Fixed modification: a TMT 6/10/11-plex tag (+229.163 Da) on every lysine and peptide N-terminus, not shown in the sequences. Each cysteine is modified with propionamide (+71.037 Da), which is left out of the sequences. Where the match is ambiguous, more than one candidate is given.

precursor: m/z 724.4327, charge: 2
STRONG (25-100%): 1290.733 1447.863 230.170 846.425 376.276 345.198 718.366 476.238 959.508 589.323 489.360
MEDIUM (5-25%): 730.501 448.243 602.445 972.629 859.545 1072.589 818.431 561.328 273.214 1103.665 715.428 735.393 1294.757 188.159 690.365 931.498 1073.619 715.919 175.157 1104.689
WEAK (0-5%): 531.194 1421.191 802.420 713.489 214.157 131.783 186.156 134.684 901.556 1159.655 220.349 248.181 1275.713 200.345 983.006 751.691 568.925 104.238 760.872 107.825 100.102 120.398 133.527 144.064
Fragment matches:
376.276	y1 +K
489.360	y2 +L
602.445	y3 +L
730.501	y4 +Q
859.545	y5 +E
972.629	y6 +L
1103.665	y7 +M
345.198	b1 +D
476.238	b2 +M
589.323	b3 +L
718.366	b4 +E
846.425	b5 +Q
959.508	b6 +L
1072.589	b7 +L
448.243	a2
561.328	a3
690.365	a4
818.431	a5
715.428	parent-H2O^2+
715.919	parent-NH3^2+
1447.863	parent
230.170	whole tag
Assignment: DMLEQLLK (prob. 0.99)
Modifications: only the fixed ones
Monoisotopic mass: 1446.8522 Da
Matched intensity: 74%
Cleavages seen: 7 of 7
Neutral mass: 1446.851 Da

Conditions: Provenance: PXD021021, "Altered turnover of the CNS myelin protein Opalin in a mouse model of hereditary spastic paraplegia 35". The analysed material came from Mus musculus. Recorded for this sample: material: brain myelin; mixed conditions: wild type and FA2H knockout at 6, 13 and 17 months. Proteins were digested with trypsin. Mass spectrometer used: LTQ Orbitrap Velos. Fragments with a clear isotope pattern were recalculated as singly charged ions.